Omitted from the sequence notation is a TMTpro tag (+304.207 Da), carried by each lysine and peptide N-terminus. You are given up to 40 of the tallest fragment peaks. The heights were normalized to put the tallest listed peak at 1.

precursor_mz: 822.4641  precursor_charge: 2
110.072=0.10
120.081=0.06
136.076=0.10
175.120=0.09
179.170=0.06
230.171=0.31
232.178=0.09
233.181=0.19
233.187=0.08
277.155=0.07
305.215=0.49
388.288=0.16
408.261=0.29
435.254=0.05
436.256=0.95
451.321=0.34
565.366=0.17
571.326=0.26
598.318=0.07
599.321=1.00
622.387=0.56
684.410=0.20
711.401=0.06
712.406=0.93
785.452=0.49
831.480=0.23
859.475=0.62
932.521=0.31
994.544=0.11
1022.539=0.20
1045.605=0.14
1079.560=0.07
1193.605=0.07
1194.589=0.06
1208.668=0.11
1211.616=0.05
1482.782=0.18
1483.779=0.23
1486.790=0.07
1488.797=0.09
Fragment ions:
451.32 → y1
565.37 → y2
622.39 → y3
785.45 → y4
932.52 → y5
1045.61 → y6
1208.67 → y7
436.26 → b1
599.32 → b2
712.41 → b3
859.48 → b4
1022.54 → b5
1079.56 → b6
1193.61 → b7
408.26 → a1
571.33 → a2
684.41 → a3
831.48 → a4
994.54 → a5
277.16 → int(YL)
120.08 → imm F
136.08 → imm Y
305.22 → whole tag
Sequence: MYLFYGNK (near certain, 99%)
PTMs: only the fixed ones | Molecular formula: C66[13C]14H120N12[15N]4O18S | Precursor mass error: +6.0 ppm | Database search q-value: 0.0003 | From protein: AP-2 complex subunit alpha-1 (Ap2a1, P17426) | Protein positions: 776-783 | Protein's organism: Mus musculus | Observed mass: 1642.914 Da | Order taken from the database: none

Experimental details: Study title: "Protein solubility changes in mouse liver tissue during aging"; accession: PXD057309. Sample: Mus musculus. Experimental condition: run type: fraction series; material: liver; fraction: 22. Cleaved with trypsin. Instrument: Orbitrap Exploris 480; fragmentation: HCD.